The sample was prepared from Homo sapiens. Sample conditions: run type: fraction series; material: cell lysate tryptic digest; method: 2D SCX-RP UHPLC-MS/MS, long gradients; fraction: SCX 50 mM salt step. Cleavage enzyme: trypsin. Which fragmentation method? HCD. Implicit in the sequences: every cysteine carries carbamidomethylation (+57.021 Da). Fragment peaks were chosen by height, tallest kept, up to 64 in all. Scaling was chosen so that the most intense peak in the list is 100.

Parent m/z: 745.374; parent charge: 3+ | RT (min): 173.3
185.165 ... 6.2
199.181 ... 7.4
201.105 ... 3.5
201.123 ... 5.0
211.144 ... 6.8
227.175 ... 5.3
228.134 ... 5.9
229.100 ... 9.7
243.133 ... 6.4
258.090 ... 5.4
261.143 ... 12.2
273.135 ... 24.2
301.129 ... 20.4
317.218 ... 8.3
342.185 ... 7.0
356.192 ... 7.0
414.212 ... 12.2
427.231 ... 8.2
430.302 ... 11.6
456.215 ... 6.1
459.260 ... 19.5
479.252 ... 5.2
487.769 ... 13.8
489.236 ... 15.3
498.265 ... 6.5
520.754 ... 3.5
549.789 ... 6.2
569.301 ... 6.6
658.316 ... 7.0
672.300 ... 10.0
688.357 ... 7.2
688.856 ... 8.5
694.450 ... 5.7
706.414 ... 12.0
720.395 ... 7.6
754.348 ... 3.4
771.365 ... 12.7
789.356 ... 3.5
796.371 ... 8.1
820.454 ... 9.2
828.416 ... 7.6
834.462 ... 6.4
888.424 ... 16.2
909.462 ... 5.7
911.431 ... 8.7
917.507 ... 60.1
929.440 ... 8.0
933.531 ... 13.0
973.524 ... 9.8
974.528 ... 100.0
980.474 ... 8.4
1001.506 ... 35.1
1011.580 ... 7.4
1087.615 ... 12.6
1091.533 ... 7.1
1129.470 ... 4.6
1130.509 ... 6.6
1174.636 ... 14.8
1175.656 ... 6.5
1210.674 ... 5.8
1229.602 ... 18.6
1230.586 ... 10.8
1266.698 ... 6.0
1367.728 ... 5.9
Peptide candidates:
1) NWIEEVTGMSIGPNFQ[+0.9840]LGLK 95%
PTMs: deamidation on Q16
Formula: C101H156N24O31S
Theoretical neutral mass: 2233.1089 Da
Intensity explained: 52%
Bond coverage: 13 of 19
From protein: Calponin-3 (CNN3, Q15417)
Position in protein: 34-53
Observed mass: 2233.100 Da
Explained peaks:
974.528 → y9
917.507 → y8
273.135 → a2
301.129 → b2
459.260 → y8^2
1174.636 → y11
487.769 → y9^2
771.365 → b6
1087.615 → y10
414.212 → b3
706.414 → y6
430.302 → y4
672.300 → b5
820.454 → y7
911.431 → b8-H2O
317.218 → y3
929.440 → b8
658.316 → internal-PNFQ[+0.9840]LG
243.133 → internal-IE
479.252 → y9-NH3^2
201.123 → internal-VT
754.348 → b6-NH3